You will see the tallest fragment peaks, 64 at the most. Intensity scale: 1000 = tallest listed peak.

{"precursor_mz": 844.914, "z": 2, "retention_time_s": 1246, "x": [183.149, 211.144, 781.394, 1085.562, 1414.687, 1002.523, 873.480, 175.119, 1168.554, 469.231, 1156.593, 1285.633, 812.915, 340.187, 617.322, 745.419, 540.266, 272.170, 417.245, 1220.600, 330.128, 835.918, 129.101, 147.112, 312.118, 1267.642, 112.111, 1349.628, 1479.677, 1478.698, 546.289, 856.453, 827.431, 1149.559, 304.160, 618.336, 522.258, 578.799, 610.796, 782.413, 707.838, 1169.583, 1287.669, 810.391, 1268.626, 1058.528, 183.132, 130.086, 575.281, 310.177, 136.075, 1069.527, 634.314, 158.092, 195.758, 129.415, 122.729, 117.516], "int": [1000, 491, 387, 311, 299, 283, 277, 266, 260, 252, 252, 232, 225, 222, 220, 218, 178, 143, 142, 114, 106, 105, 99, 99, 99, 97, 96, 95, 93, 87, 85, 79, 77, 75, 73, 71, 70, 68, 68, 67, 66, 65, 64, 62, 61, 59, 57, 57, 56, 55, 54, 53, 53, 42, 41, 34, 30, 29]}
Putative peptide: [+26.0157]-ALEEAM[+15.9949]EQKAELER (very likely)
Monoisotopic mass: 1687.8087 Da; Cleavages seen: 12 of 13; Taxon: Mus musculus; Observed mass: 1687.813 Da; Stretches of unproven order: A1-L2
Ions assigned:
ion	m/z
y1-NH3	158.09
y1	175.12
a2	183.15
b2	211.14
y2	304.16
int. EEA-H2O	312.12
int. EEA	330.13
b3	340.19
y3	417.25
b4	469.23
b5-H2O	522.26
b5	540.27
y4	546.29
y9++	575.28
y10-CH4SO++	578.80
y10++	610.80
y5	617.32
y6	745.42
precursor-CH4SO++	812.92
y7-NH3	856.45
y7	873.48
y8	1002.52
y9-CH4SO	1085.56
y9	1149.56
y10-CH4SO	1156.59
y10	1220.60
y11-CH4SO	1285.63
y11	1349.63
y12-CH4SO	1414.69

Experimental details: The specimen is from Mus musculus. Enzyme used for proteolysis: trypsin. These are HCD spectra acquired on Orbitrap Fusion Lumos.